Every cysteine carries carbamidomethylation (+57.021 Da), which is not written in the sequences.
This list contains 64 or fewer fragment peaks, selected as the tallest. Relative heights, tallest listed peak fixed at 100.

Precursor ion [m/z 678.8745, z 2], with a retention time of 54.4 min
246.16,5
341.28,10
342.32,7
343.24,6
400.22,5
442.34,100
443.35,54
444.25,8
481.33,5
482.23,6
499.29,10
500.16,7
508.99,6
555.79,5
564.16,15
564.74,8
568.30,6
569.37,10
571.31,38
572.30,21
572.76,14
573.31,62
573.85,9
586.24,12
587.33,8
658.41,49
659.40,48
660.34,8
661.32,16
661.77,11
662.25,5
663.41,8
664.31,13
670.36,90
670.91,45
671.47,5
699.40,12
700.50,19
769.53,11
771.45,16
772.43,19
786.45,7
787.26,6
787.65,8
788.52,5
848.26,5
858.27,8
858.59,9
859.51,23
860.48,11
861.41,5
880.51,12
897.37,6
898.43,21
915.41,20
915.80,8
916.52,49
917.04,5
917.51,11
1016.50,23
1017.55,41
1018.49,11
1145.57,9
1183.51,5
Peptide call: VIQTGSLSEPVAR, 0.99
Mods: none
Elemental formula: C58H101N17O20
Theoretical neutral mass: 1355.7409 Da
Matched intensity: 35%
Protein: Protein kinase domain-containing protein (AB1Y20_013284, A0AB34IL67)
Species: Prymnesium parvum
Precursor neutral mass: 1355.734 Da
Assignments:
246.16	y2
571.31	y5
658.41	y6
771.45	y7
858.59	y8
1016.50	y10
508.99	y10 2+
572.76	y11 2+
341.28	b3
499.29	b5
586.24	b6
699.40	b7
786.45	b8
481.33	b5-H2O
482.23	b5-NH3
568.30	b6-H2O
569.37	b6-NH3
769.53	b8-NH3
442.34	y4 or b4
898.43	b9-NH3 or y9-NH3
915.41	y9 or b9

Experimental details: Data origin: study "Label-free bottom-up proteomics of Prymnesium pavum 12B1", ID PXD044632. The biological material was derived from Prymnesium parvum. enzyme=trypsin. Note that the data were acquired on Orbitrap Fusion with CID fragmentation. Fragment m/z values are accurate only to about 0.5.